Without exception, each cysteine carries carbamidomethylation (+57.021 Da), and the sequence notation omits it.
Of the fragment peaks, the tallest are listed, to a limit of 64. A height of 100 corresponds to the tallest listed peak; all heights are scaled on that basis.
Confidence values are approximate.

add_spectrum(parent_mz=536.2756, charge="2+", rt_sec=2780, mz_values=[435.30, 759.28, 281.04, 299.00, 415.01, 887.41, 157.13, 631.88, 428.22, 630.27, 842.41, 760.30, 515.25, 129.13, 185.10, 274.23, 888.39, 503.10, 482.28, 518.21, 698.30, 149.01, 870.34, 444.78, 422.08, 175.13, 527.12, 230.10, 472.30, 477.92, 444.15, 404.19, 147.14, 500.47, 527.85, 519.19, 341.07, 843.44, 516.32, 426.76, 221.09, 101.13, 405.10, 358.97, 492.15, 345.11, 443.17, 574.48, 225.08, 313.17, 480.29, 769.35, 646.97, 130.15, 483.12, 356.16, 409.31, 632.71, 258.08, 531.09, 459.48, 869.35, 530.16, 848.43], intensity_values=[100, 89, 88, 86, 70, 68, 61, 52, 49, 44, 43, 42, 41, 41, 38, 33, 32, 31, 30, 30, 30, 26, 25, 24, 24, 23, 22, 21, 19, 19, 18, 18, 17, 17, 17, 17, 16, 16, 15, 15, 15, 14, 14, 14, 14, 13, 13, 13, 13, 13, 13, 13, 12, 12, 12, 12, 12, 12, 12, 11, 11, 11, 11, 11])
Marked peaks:
175.13,y_1 +R
274.23,y_2 +V
428.22,y_4 +PG
515.25,y_5 +S
258.08,y_5^2
630.27,y_6 +D
759.28,y_7 +E
887.41,y_8 +Q
444.15,y_8^2
185.10,b_2 +AL
313.17,b_3 +Q
870.34,y_8-NH3
157.13,a_2
527.12,prec-H2O^2
516.32,y_5 isotope
760.30,y_7 isotope
888.39,y_8 isotope
Sequences that fit:
#1 ALQEDSPGVR [99%]
Mods: none; Formula: C44H74N14O17; Matched intensity: 35%; Bonds covered: 7 of 9; Residues whose order the peaks leave open: A1-L2, P7-G8

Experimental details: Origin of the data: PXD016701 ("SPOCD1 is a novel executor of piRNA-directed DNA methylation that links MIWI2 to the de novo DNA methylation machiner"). Source organism: Mus musculus. Recorded for this sample: material: foetal testis; time: embryonic day 16.5; genotype: Spocd1 HA-tagged (Spocd1HA/+); treatment: benzonase; extract: anti-HA immunoprecipitation. The protease used was trypsin. Fragmentation by HCD; spectra measured on Orbitrap Fusion Lumos. Fragments were measured at unit resolution, so match them within 0.5 m/z.